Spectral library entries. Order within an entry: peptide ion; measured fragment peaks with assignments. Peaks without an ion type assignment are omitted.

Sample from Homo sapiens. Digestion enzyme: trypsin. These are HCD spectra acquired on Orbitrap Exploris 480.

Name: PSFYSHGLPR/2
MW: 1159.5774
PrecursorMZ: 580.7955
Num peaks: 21
120.081 57 F immonium
136.076 41 Y immonium
157.098 44 a(2)
167.082 50 b(2)-H2O
175.118 25 y(1)
185.093 85 b(2)
255.145 23 y(2)-NH3
272.172 61 y(2)
290.172 22 y(5)^2
314.149 37 b(3)-H2O
332.163 27 b(3)
333.686 16 y(6)^2
442.277 76 y(4)
488.748 17 y(8)^2
532.268 26 y(9)^2
532.769 32 y(9)^2 iso1
666.367 100 y(6)
829.431 77 y(7)
976.498 44 y(8)
1063.531 53 y(9)
1160.585 69 p
Probability: 99%